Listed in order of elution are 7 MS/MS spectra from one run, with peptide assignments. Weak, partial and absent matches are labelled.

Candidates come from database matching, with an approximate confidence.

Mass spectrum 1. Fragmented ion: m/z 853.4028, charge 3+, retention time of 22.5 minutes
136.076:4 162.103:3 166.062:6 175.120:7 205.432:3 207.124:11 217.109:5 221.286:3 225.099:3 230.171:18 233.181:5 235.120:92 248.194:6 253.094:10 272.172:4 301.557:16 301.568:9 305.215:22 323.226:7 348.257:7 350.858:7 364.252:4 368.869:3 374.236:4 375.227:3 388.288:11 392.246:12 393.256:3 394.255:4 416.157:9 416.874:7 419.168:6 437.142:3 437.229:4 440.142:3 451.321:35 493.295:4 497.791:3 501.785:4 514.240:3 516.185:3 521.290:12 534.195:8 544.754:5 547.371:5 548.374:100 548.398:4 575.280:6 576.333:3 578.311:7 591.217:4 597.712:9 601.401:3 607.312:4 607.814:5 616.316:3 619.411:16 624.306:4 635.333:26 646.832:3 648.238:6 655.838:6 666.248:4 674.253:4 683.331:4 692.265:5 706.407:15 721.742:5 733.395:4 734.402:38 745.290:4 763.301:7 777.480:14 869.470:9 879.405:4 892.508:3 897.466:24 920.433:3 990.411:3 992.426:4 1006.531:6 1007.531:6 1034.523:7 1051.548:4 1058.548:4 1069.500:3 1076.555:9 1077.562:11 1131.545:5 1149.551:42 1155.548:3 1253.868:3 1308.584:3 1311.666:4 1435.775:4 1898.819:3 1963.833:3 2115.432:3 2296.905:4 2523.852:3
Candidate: [+304.2071]-SEGGVYHDPHS[+79.9663]DDGTAPK[+304.2071] selected as M+1
Confidence: 99%
Formula: C94[13C]14H164N25[15N]4O40P
Backbone bonds with an ion: 14 of 17
Matched peaks:
  136.076 Y immonium
  207.124 internal PH-CO
  225.099 internal HD-CO
  235.120 internal PH
  253.094 internal HD
  305.215 tag ion
  364.252 a1
  392.246 b1
  416.157 internal YHD
  451.321 y1
  493.295 a2
  521.290 b2
  548.374 y2
  575.280 b8++
  578.311 b3
  601.401 y3-H2O
  607.312 y9-H3PO4++
  607.814 y9-H3PO4++ isotope
  619.411 y3
  635.333 b4
  655.838 y10-H3PO4++
  683.331 b10-H2O++
  706.407 a5
  734.402 b5
  777.480 y5
  869.470 a6
  892.508 y6
  897.466 b6
  1006.531 a7
  1007.531 y7
  1034.523 b7
  1076.555 y8-H3PO4
  1077.562 y8-H3PO4 isotope
  1131.545 b8-H2O
  1149.551 b8

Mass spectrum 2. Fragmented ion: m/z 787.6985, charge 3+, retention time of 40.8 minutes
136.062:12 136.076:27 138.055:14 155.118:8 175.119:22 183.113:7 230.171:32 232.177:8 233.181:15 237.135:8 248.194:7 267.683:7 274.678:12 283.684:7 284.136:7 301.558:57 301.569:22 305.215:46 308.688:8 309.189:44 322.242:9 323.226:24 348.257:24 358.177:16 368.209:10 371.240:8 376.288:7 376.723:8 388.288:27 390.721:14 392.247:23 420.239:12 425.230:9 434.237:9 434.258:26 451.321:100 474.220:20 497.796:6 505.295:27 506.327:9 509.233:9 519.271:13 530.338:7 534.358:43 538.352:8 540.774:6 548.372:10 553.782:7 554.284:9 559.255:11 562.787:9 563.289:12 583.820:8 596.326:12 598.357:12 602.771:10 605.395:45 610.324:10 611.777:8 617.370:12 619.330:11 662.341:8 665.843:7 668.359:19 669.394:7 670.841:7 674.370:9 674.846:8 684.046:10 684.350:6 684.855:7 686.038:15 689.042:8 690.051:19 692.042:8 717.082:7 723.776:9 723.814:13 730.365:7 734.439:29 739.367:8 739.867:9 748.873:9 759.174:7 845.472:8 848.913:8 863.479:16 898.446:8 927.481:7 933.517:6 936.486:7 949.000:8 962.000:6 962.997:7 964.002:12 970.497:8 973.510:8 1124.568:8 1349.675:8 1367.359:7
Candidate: [+304.2071]-SRS[+79.9663]YS[+79.9663]STSIEEAM[+15.9949]K[+304.2071] selected as M+1
Confidence: 45%
Alternative assignments: [+304.2071]-SRS[+79.9663]YSS[+79.9663]TSIEEAM[+15.9949]K[+304.2071] selected as M+1 (confidence 15%); [+304.2071]-SRS[+79.9663]YSSTS[+79.9663]IEEAM[+15.9949]K[+304.2071] selected as M+1 (confidence 15%); [+304.2071]-SRS[+79.9663]YSST[+79.9663]SIEEAM[+15.9949]K[+304.2071] selected as M+1 (confidence 10%)
Matched peaks, assuming the first:
  136.076 Y immonium
  274.678 b2++
  305.215 tag ion
  309.189 b3-H3PO4++
  358.177 b3++
  390.721 b4-H3PO4++
  392.247 b1
  451.321 y1
  474.220 b5-H3PO4++
  530.338 b2-H2O
  534.358 y2-CH4SO
  598.357 y2
  605.395 y3-CH4SO
  611.777 b8-H3PO4++
  617.370 b3-H3PO4
  669.394 y3
  734.439 y4-CH4SO
  863.479 y5-CH4SO
  927.481 y5

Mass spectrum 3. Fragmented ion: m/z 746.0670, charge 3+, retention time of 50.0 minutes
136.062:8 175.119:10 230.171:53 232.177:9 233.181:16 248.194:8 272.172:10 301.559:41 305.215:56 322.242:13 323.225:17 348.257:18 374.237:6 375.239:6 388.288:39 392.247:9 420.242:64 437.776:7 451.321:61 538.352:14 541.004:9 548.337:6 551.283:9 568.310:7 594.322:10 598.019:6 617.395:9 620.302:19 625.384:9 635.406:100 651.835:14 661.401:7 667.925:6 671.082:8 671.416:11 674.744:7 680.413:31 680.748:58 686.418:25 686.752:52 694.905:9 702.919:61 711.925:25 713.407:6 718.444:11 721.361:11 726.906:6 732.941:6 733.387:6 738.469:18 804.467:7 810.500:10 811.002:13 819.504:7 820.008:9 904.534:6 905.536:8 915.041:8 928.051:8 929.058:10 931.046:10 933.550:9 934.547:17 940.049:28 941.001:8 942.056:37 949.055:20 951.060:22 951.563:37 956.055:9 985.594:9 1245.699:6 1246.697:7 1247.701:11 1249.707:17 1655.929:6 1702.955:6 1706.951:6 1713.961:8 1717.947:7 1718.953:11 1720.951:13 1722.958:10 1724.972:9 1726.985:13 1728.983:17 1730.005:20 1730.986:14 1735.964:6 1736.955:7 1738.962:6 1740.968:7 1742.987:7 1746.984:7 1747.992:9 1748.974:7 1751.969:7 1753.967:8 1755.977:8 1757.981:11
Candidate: [+304.2071]-DMS[+79.9663]LK[+304.2071]RT[+79.9663]PSK[+304.2071] selected as M+1
Confidence: 99%
Formula: C72[13C]21H164N18[15N]6O31P2S
Backbone bonds with an ion: 6 of 9
Matched peaks:
  305.215 tag ion
  392.247 a1
  420.242 b1
  437.776 y5-H3PO4++
  451.321 y1
  538.352 y2
  551.283 b2
  617.395 y3-H2O
  620.302 b3-H3PO4
  635.406 y3
  661.401 b6-H3PO4++
  702.919 y6++
  718.444 y4-H3PO4
  733.387 b4-H3PO4

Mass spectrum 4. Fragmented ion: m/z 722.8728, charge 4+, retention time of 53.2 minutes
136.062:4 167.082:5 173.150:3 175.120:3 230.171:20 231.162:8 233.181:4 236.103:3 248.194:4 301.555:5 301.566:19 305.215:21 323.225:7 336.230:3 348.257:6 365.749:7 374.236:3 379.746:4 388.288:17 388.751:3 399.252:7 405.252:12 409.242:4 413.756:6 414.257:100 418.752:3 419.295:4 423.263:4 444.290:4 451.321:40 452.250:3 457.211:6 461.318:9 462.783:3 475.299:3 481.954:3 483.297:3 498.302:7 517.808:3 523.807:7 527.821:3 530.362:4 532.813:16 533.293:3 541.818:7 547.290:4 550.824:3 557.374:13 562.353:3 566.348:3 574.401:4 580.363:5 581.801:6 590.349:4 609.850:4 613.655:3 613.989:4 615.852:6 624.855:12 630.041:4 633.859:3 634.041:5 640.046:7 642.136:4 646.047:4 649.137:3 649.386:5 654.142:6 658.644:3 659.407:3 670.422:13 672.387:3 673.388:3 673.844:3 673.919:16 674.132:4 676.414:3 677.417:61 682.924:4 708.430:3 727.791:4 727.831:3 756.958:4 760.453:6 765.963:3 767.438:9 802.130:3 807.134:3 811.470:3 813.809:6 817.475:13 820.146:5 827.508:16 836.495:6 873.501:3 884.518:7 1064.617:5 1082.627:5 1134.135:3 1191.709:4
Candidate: [+304.2071]-RLPSS[+79.9663]PASPS[+79.9663]PK[+304.2071]GT[+79.9663]PEK[+304.2071]
Confidence: 90%
Alternative assignments: [+304.2071]-RLPSS[+79.9663]PAS[+79.9663]PSPK[+304.2071]GT[+79.9663]PEK[+304.2071] (confidence 5%)
Formula: C99[13C]21H204N25[15N]6O43P3
Backbone bonds with an ion: 8 of 16
Matched peaks, assuming the first:
  231.162 b1++
  305.215 tag ion
  336.230 b3++
  379.746 b4++
  409.242 y5-H3PO4++
  414.257 b5-H3PO4++
  451.321 y1
  461.318 b1
  462.783 b6-H3PO4++
  498.302 b7-H3PO4++
  530.362 internal PK[+304.2071]
  541.818 b8-H3PO4++
  547.290 b7++
  557.374 b2-NH3
  562.353 y2-H2O
  574.401 b2
  580.363 y2
  581.801 b8-H2O++
  590.349 b9-H3PO4++
  659.407 y3-H2O
  673.844 b10-H3PO4++
  673.919 y7-H3PO4++
  677.417 y3
  760.453 y4-H3PO4
  817.475 y5-H3PO4
  827.508 b5-H3PO4
  1082.627 b8-H3PO4

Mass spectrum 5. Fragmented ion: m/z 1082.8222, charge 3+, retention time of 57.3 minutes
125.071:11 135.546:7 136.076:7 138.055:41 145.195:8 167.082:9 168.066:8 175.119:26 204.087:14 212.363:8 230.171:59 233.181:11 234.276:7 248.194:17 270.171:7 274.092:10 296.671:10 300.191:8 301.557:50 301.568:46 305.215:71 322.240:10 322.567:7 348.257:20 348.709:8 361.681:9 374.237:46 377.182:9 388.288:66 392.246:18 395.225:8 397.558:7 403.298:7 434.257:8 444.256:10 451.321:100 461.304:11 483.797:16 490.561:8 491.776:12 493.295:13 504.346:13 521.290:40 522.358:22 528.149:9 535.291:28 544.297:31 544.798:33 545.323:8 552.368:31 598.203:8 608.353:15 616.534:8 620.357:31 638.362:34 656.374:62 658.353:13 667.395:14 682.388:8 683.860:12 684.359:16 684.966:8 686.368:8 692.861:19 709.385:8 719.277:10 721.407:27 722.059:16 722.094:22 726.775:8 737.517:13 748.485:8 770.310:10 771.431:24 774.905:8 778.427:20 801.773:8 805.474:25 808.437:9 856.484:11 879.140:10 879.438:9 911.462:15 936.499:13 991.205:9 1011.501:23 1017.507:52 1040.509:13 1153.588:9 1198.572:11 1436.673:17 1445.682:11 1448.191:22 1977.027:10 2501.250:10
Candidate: [+304.2071]-SEVTSQS[+79.9663]GLSNSSDS[+79.9663]LDSSTRPPSVTR selected as M+1
Confidence: 30%
Alternative assignments: [+304.2071]-SEVTSQS[+79.9663]GLSNSSDSLDSS[+79.9663]TRPPSVTR selected as M+1 (confidence 15%); [+304.2071]-SEVTSQS[+79.9663]GLSNSSDSLDSST[+79.9663]RPPSVTR selected as M+1 (confidence 10%)
Matched peaks, assuming the first:
  175.119 y1
  305.215 tag ion
  392.246 b1
  444.256 y4-H2O
  491.776 y9-H2O++
  493.295 a2
  521.290 b2
  535.291 y10-H2O++
  544.297 y10++
  544.798 y10++ isotope
  620.357 b3
  638.362 y6-H2O
  656.374 y6
  658.353 y12++
  692.861 y13-H3PO4++
  721.407 b4
  808.437 b5
  936.499 b6
  1436.673 b25-H3PO4++

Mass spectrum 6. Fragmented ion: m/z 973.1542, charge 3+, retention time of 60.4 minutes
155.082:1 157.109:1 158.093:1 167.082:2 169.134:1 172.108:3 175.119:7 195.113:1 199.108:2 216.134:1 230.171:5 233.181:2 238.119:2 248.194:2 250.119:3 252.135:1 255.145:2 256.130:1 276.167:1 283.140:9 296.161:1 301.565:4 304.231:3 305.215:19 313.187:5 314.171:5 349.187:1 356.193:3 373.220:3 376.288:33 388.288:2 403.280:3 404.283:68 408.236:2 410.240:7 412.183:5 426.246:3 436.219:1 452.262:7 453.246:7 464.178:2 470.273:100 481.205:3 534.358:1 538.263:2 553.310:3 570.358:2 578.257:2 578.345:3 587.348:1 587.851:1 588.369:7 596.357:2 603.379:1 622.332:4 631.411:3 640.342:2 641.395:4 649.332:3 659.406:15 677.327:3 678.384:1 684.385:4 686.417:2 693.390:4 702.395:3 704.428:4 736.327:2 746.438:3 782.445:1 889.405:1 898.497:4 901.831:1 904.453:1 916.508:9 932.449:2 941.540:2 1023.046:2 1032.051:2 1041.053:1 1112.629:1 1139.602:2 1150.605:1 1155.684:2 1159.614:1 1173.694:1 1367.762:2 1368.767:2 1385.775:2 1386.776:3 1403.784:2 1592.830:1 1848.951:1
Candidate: [+304.2071]-VPSAPGQES[+79.9663]PVPDTK[+304.2071]ST[+79.9663]PPTR selected as M+1
Confidence: 90%
Alternative assignments: [+304.2071]-VPSAPGQES[+79.9663]PVPDTK[+304.2071]S[+79.9663]TPPTR selected as M+1 (confidence 5%)
Formula: C108[13C]14H202N28[15N]4O45P2
Backbone bonds with an ion: 8 of 20
Matched peaks, assuming the first:
  155.082 internal PG
  157.109 y1-H2O
  158.093 y1-NH3
  175.119 y1
  195.113 internal PP
  199.108 internal PT
  238.119 internal PSA-H2O
  256.130 internal PSA
  276.167 y2
  283.140 internal PGQ
  296.161 internal PPT
  305.215 tag ion
  356.193 y3-NH3
  373.220 y3
  376.288 a1
  404.283 b1
  412.183 internal PGQE
  452.262 y4-H2O
  453.246 y4-NH3
  470.273 y4
  534.358 internal TK[+304.2071]
  538.263 internal PSAPGQ
  553.310 y5-H3PO4
  570.358 b3-H2O
  587.348 y8-H3PO4++
  587.851 y8-H3PO4++ isotope
  588.369 b3
  631.411 a4
  640.342 y6-H3PO4
  641.395 b4-H2O
  659.406 b4
  693.390 y10-H3PO4++
  746.438 internal PDTK[+304.2071]
  941.540 b7
  1139.602 b9-H3PO4
  1173.694 y8-H3PO4
  1385.775 y10-H3PO4
  1386.776 y10-H3PO4 isotope

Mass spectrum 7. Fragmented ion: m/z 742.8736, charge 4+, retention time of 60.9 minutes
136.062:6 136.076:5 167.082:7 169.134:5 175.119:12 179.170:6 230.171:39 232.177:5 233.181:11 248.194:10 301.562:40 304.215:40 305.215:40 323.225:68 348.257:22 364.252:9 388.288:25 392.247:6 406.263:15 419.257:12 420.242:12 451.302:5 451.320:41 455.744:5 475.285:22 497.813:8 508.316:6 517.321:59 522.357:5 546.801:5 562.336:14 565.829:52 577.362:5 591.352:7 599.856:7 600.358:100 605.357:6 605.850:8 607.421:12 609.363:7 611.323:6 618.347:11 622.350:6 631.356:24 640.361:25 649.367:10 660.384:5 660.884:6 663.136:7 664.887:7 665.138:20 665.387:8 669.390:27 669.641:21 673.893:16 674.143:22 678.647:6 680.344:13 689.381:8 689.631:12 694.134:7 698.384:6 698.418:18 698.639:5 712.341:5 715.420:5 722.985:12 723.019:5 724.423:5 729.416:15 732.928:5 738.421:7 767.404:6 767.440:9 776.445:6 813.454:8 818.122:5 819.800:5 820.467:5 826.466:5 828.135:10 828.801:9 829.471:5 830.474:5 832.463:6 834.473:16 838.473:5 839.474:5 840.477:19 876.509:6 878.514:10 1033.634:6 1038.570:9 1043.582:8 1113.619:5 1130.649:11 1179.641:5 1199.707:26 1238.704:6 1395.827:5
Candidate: [+304.2071]-TS[+79.9663]SK[+304.2071]ESS[+79.9663]PVPS[+79.9663]PTLDRK[+304.2071]
Confidence: 80%
Alternative assignments: [+304.2071]-TSS[+79.9663]K[+304.2071]ESS[+79.9663]PVPS[+79.9663]PTLDRK[+304.2071] (confidence 15%)
Matched peaks, assuming the first:
  304.215 y2++
  305.215 tag ion
  406.263 b1
  451.320 y1
  475.285 b2-H3PO4
  497.813 b4-H3PO4++
  508.316 y6-H2O++
  517.321 y6++
  546.801 b4++
  562.336 b5-H3PO4++
  600.358 y8-H3PO4++
  605.850 b6-H3PO4++
  607.421 y2
  611.323 b5++
  698.418 y10-H3PO4++
  1033.634 y6
  1199.707 y8-H3PO4
  1395.827 y10-H3PO4

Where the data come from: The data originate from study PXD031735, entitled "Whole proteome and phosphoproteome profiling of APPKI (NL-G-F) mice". Sample origin: Mus musculus. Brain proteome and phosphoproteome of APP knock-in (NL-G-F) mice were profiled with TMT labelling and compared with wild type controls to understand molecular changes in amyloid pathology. Brains lysed, digested, labeled with 16 TMT tags and pooled; basic pH RP fractionation, 95% phosphopeptide enrichment and 5% whole proteome; nano-LC 2.5 h (proteome) or 4 h (phospho) gradient on Q Exactive HF. The sample: material: brain. The digestion used trypsin. Fragment spectra were generated by HCD and measured on Q Exactive HF.